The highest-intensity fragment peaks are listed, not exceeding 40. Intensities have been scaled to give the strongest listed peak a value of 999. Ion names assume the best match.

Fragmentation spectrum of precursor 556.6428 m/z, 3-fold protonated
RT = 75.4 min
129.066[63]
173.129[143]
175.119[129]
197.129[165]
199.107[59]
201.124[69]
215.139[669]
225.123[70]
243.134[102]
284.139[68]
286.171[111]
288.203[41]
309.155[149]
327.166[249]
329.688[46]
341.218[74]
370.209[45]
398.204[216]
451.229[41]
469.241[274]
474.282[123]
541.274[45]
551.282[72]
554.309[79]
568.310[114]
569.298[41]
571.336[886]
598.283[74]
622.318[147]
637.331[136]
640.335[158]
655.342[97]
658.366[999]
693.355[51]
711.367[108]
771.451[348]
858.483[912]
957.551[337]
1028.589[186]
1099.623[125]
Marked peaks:
- 175.119: y1 +R
- 288.203: y2 +L
- 474.282: y3 +W
- 571.336: y4 +P
- 286.171: y4++
- 658.366: y5 +S
- 329.688: y5++
- 771.451: y6 +I
- 858.483: y7 +S
- 957.551: y8 +V
- 1028.589: y9 +A
- 1099.623: y10 +A
- 243.134: b2 +EI
- 569.298: b5 +PTQ
- 640.335: b6 +A
- 711.367: b7 +A
- 554.309: y4-NH3
- 225.123: b2-H2O
- 551.282: b5-H2O
- 622.318: b6-H2O
- 693.355: b7-H2O
- 215.139: a2
- 173.129: int. SI-CO
- 199.107: int. PT
- 201.124: int. SI
- 284.139: int. PW
- 309.155: int. PTQ-H2O
- 327.166: int. PTQ
- 370.209: int. QAAV
- 398.204: int. PTQA
- 469.241: int. PTQAA
- 568.310: int. PTQAAV
Assignment: EIPTQAAVSISPWLR (almost certain)
PTMs: none
Calculated mass: 1666.9043 Da
Matched intensity: 91%
Source protein: Mediator of RNA polymerase II transcription subunit 17 (MED17, A0A8S8ZSG4)
Position in protein: 106-120
Observed mass: 1666.907 Da
Order not fixed by the main ion series: E1-I2, P3-Q5

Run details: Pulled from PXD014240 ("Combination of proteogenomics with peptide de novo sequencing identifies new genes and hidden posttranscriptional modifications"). This sample is of Sordaria macrospora origin. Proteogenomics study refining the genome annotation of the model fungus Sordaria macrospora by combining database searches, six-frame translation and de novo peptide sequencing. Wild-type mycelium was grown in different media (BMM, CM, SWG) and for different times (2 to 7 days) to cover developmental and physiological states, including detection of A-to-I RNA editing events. Sample details: strain: R19027 (wild type); genotype: wild type; genome: PRJNA391581; material: mycelium; time: 7 days; medium: BMM liquid medium; method: trypsin digestion, pH 8. Enzymatic digestion was performed using trypsin.